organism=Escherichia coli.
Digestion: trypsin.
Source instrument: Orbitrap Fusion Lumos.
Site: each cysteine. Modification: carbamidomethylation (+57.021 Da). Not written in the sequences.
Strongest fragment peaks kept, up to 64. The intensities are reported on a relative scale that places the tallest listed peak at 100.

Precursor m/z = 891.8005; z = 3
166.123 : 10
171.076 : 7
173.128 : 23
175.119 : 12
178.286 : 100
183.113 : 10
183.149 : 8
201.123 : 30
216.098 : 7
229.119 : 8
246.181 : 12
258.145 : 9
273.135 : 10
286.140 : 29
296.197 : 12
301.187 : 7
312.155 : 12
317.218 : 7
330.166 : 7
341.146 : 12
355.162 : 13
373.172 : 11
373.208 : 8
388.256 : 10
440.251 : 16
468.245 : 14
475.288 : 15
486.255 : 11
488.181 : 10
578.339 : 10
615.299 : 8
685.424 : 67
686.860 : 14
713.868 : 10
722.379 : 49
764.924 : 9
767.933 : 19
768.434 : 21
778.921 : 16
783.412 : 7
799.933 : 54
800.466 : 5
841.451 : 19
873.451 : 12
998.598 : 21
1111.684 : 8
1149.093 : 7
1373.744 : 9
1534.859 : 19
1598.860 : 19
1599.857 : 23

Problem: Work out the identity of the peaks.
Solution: 246.18 = y2 | 317.22 = y3 | 388.26 = y4 | 475.29 = y5 | 685.42 = y7 | 998.60 = y10 | 1111.68 = y11 | 1373.74 = y13 | 1598.86 = y15 | 799.93 = y15^2+ | 873.45 = y16^2+ | 201.12 = b2 | 486.26 = b5 | 1534.86 = y15-CH4SO | 767.93 = y15-CH4SO^2+ | 841.45 = y16-CH4SO^2+ | 183.11 = b2-H2O | 296.20 = b3-H2O | 468.25 = b5-H2O | 173.13 = a2 | 258.15 = int. SLG | 286.14 = int. LGD | 312.16 = int. LDT-H2O | 330.17 = int. LDT | 341.15 = int. PQD | 373.17 = int. SLGD | 440.25 = int. PISAA | 488.18 = int. M(ox)PQD | 768.43 = y15-CH4SO^2+ isotope | 1599.86 = y15 isotope

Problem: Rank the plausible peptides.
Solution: LSLGDLDTLM(ox)PQDM(ox)INAKPISAAVK
Confidence in the match: firm, 99%

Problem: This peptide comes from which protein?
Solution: DNA-directed RNA polymerase subunit beta (rpoB, P0A8V4), residues 479 to 503.

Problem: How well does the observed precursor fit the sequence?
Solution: The deviation from the calculated m/z of 891.7994 is +1.2 ppm.